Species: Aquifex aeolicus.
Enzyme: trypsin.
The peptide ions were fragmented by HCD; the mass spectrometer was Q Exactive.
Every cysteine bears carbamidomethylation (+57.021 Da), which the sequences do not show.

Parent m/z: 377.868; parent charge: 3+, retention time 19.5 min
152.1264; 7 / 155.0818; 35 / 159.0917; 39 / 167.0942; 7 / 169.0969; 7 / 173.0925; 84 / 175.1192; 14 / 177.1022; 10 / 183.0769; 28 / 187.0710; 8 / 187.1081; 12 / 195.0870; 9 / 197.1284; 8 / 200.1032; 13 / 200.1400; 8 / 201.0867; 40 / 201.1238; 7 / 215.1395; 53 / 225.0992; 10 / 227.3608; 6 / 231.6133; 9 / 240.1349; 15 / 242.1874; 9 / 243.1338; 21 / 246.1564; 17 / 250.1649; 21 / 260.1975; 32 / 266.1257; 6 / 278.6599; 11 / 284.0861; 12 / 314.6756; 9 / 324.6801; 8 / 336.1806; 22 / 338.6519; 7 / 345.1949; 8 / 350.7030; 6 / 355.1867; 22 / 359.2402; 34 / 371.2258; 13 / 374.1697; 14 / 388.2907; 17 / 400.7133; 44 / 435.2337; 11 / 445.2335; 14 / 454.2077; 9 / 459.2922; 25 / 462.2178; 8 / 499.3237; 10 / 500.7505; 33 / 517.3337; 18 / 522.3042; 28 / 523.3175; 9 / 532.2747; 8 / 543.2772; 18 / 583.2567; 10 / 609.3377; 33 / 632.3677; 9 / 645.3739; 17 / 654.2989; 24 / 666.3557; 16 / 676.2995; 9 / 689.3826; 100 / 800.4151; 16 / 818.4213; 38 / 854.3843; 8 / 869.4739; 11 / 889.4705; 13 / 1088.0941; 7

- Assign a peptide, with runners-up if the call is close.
  #1 IEAEGDEKLK	almost certain

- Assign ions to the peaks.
  215.1395 = a2, 242.1874 = y2-H2O, 243.1338 = b2, 250.1649 = y4-H2O++, 260.1975 = y2, 345.1949 = y6++, 371.2258 = int EKL, 388.2907 = y3, 400.7133 = y7-H2O++, 445.2335 = y8++, 499.3237 = y4-H2O, 500.7505 = y9-H2O++, 517.3337 = y4, 632.3677 = y5, 689.3826 = y6, 800.4151 = y7-H2O, 818.4213 = y7, 854.3843 = b8-H2O, 889.4705 = y8
Probable second peptide in the scan: SGSYLAR [z=2] - 175.1192 = y1, 246.1564 = y2, 359.2402 = y3, 522.3042 = y4, 609.3377 = y5, 666.3557 = y6